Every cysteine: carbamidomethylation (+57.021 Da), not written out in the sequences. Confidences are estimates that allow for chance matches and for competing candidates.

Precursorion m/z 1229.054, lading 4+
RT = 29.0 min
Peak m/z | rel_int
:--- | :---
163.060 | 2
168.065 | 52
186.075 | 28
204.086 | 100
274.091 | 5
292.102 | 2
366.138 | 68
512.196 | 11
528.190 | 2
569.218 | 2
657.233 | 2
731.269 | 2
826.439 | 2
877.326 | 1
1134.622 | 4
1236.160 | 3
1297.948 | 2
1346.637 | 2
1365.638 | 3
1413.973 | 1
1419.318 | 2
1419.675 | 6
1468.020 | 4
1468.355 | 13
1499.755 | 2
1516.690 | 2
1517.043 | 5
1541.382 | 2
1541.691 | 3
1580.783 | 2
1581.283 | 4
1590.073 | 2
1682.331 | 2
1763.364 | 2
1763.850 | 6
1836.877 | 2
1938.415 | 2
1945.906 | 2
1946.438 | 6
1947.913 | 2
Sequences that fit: no reliable match
Measured neutral mass: 4912.187 Da

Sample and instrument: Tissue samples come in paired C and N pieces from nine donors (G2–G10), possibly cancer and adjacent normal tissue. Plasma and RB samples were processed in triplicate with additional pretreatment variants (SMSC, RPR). Protease: trypsin. How were the ions fragmented? By HCD.